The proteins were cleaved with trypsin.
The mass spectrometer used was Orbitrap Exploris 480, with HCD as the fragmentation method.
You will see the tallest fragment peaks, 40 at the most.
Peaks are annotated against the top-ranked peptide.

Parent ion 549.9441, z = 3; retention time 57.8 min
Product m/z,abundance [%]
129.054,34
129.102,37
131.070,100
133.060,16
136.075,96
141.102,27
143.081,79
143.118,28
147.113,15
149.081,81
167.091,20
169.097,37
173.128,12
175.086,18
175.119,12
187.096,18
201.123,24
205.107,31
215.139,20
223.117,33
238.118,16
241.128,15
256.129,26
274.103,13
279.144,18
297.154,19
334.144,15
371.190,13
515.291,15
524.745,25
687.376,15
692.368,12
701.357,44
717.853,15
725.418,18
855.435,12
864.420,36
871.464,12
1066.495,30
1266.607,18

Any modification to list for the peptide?
Yes, it has oxidation on W8.

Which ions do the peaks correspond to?
y1 +K 147.113
y4 +DRP 515.291
y6 +GE 701.357
y7 +Y 864.420
y8 +W[Oxidation] 1066.495
y10 +SI 1266.607
y12^2 +PA 717.853
b2 +AA 143.081
y1-H2O 129.102
y8-H2O^2 524.745
int(PAS-H2O) 238.118
int(PAS) 256.129
immonium Y 136.075

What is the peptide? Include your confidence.
AAAPASIW[Oxidation]YGEDRPK, 90%

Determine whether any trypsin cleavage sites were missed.
Missed cleavages: none.